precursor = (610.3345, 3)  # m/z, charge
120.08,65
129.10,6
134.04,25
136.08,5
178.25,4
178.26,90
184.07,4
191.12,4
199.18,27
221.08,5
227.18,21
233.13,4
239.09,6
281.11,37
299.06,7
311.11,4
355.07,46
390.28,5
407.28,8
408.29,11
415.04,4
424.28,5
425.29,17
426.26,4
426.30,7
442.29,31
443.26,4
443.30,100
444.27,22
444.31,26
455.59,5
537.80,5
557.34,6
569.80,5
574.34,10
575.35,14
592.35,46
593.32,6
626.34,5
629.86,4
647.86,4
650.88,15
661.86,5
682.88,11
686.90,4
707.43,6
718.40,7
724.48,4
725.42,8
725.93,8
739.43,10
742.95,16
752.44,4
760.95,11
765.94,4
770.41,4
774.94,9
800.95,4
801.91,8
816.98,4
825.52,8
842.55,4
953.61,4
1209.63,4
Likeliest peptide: LLILRDTKTYM[Oxidation]LAFD
Reliability: very high
Next best: none
Elemental formula: C84H137N19O24S | Intensity explained: 27% | Backbone bonds with an ion: 8 of 14 | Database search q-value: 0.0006 | From protein: Alpha-1-acid glycoprotein 1 (ORM1, P02763) | Residues: 119-133
Peak assignments: imm(F) 120.08 | y(1) 134.04 | imm(Y) 136.08 | a(2) 199.18 | b(2) 227.18 | y(2) 281.11 | b(11)^2 682.88 | b(6) 724.48 | b(12)^2 739.43 | b(13)-18^2 765.94 | b(13)^2 774.94 | y(13)^2 801.91 | b(7) 825.52 | b(8) 953.61

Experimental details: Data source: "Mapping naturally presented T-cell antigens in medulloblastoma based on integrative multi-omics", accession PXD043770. Derived from Homo sapiens. Sample conditions: material: brain tumor tissue; clinical group: medulloblastoma; extract: HLA class II immunoprecipitation (Tü39 and L243). The analysis was done without digesting the sample with a protease. Instrument used: Orbitrap Fusion Lumos. Fragmentation used: HCD.